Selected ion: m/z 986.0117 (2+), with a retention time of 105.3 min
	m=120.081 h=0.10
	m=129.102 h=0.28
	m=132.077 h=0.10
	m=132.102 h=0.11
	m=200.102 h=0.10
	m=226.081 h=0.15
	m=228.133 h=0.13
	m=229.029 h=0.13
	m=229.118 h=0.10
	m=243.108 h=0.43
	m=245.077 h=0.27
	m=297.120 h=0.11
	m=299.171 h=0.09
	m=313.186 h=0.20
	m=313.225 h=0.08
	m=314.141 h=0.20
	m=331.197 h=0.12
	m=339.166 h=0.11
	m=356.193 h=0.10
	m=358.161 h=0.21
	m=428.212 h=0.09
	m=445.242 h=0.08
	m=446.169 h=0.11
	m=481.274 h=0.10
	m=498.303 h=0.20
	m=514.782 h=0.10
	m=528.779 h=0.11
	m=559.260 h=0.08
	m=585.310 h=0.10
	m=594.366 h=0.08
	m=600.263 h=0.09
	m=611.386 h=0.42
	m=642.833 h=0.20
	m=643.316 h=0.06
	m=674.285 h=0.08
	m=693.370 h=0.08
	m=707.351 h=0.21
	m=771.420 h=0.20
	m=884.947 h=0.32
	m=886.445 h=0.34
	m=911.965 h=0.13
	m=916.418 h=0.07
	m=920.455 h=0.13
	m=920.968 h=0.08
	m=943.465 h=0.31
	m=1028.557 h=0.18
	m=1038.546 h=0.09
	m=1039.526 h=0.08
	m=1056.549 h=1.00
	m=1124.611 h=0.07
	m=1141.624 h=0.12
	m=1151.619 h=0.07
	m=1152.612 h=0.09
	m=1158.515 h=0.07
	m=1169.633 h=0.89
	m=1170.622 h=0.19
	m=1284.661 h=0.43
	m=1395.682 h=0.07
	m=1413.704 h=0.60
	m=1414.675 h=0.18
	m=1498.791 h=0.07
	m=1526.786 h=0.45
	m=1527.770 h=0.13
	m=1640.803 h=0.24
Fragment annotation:
132.102  y1
331.197  y3
445.242  y4
1028.557  y9
313.225  b3
498.303  b5
611.386  b6
771.420  b7
886.445  b8
943.465  b9
1056.549  b10
528.779  b10^2+
1169.633  b11
1284.661  b12
642.833  b12^2+
1413.704  b13
707.351  b13^2+
1526.786  b14
884.947  b16^2+
313.186  y3-H2O
428.212  y4-NH3
481.274  b5-NH3
594.366  b6-NH3
1038.546  b10-H2O
1039.526  b10-NH3
1151.619  b11-H2O
1152.612  b11-NH3
1395.682  b13-H2O
1498.791  a14
200.102  int(QA)
228.133  int(LN)
229.118  int(ID)
243.108  int(NQ)
245.077  int(DE)
299.171  int(ALN)
356.193  int(LNQ)
358.161  int(IDE)
446.169  int(LC[+57.0215]DG)
Call: KALNALC[+57.0215]DGLIDELNQAL (confident)
Modifications: carbamidomethylation on C7
Formula: C84H143N23O29S
Theoretical neutral mass: 1970.0143 Da
Mass error: -2.8 ppm
Explained intensity: 73%
Backbone bonds with an ion: 14 of 17
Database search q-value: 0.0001
Organism: Homo sapiens
Measured neutral mass: 1970.009 Da
Residues the ladder does not order: K1-L3, N4-A5

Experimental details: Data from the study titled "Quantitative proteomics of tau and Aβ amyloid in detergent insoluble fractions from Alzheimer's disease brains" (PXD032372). The specimen is from Homo sapiens. Recorded for this sample: material: frontal cortex; clinical group: Alzheimer's disease. The peptides come from proteins digested with Lys-N. Peptides were fragmented with HCD and the spectra were recorded on Orbitrap Eclipse.